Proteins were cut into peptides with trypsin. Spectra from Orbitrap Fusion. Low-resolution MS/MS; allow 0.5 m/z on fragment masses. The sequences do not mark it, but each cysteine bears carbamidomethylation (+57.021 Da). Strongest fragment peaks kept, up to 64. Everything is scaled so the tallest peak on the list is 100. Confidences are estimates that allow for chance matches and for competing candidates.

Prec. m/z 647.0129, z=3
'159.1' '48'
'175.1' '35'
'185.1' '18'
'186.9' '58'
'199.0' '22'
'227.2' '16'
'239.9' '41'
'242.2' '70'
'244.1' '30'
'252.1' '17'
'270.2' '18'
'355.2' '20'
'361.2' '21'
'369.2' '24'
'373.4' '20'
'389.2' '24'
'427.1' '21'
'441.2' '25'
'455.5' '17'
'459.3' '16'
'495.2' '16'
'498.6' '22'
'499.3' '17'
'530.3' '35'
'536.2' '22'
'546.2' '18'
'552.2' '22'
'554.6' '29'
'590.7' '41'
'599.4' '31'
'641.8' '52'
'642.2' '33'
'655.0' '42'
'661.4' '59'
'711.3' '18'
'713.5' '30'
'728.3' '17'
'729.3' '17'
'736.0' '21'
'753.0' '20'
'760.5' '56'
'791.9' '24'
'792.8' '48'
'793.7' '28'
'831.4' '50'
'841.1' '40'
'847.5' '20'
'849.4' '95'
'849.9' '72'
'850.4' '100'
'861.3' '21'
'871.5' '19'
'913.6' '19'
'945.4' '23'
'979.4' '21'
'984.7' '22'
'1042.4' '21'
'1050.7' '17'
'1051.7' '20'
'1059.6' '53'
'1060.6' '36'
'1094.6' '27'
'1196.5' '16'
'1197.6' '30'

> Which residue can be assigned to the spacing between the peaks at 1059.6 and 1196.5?
A gap of 136.9 fits histidine (H), residue mass 137.1.

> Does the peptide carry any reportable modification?
Modifications to report: none.

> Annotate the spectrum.
y1 175.1, y5 661.4, y6 760.5, y7 831.4, y8 945.4, y9 1059.6, y10 1196.5, y13++ 792.8, y14++ 849.4, y15++ 913.6, b2 242.2, b3 355.2, b10++ 590.7, b11+++ 427.1, y2-H2O 270.2, y4 or y9++ 530.3, y9 iso1 1060.6

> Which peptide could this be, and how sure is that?
* LKIDCIHNNAVMELLR (0.99)